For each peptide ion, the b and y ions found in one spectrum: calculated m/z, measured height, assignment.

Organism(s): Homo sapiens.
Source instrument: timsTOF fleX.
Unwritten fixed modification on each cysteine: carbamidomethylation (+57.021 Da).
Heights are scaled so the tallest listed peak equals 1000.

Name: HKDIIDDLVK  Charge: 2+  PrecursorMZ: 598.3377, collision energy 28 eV
> 266.161 472 "b2"
> 359.265 615 "y3"
> 474.292 868 "y4"
> 494.272 747 "b4"
> 589.319 1000 "y5"
> 702.403 670 "y6"
> 722.383 110 "b6"
> 815.487 604 "y7"
> 930.514 494 "y8"
> 950.494 297 "b8"
> 1049.563 385 "b9"
> 1058.609 286 "y9"

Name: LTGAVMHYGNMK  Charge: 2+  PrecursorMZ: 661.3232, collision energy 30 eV
> 272.160 167 "b3"
> 278.153 148 "y2"
> 343.198 329 "b4"
> 442.266 148 "b5"
> 449.218 178 "y4"
> 573.307 124 "b6"
> 612.281 310 "y5"
> 710.365 202 "b7"
> 749.340 639 "y6"
> 873.429 267 "b8"
> 880.380 1000 "y7"
> 930.450 143 "b9"
> 979.449 191 "y8"
> 1044.493 78 "b10"
> 1050.486 143 "y9"
> 1107.507 210 "y10"
> 1175.534 124 "b11"
> 1208.555 57 "y11"

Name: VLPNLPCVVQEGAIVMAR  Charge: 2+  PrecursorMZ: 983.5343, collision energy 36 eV
> 377.197 827 "y3"
> 424.255 500 "b4"
> 476.265 602 "y4"
> 537.340 296 "b5"
> 717.408 1000 "y7"
> 846.450 337 "y8"
> 974.509 531 "y9"